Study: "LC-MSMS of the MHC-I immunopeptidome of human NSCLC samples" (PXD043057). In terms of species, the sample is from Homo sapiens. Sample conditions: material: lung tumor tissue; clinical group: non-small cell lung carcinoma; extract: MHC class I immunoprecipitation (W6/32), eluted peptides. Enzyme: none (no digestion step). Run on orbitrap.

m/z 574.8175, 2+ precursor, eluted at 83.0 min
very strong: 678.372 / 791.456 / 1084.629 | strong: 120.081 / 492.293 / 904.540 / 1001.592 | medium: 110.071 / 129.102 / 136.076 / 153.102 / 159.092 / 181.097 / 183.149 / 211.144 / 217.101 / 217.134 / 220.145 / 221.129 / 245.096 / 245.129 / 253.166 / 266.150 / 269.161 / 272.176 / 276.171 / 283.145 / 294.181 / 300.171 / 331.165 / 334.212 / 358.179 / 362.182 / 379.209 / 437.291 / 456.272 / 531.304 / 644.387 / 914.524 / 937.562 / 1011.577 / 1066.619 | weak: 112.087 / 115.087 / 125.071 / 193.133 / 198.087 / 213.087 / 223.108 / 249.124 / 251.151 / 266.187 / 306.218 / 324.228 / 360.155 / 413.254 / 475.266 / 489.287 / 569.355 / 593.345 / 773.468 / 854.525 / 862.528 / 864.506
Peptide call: M(+15.99)PLLWLRGF
P(correct): 0.99
Formula: C56H85N13O11S | Calculated monoisotopic mass: 1147.6212 Da | Backbone bonds with an ion: 7 of 8 | Species: Homo sapiens | Observed mass: 1147.620 Da
Marked peaks: 112.087 Imm-R-NH3 | 120.081 Imm-F | 159.092 Imm-W | 181.097 b2-CH4SO | 183.149 int(PL-CO) | 211.144 int(PL) | 217.101 a2 | 223.108 y2 | 245.096 b2 | 272.176 int(LW-CO) | 294.181 b3-CH4SO | 300.171 int(LW) | 324.228 int(PLL) | 358.179 b3 | 362.182 y3-NH3 | 379.209 y3 | 413.254 int(LLW) | 456.272 int(WLR) | 475.266 y4-NH3 | 492.293 y4 | 569.355 int(LWLR) | 593.345 b5-CH4SO | 678.372 y5 | 791.456 y6 | 862.528 b7-CH4SO | 904.540 y7 | 1001.592 y8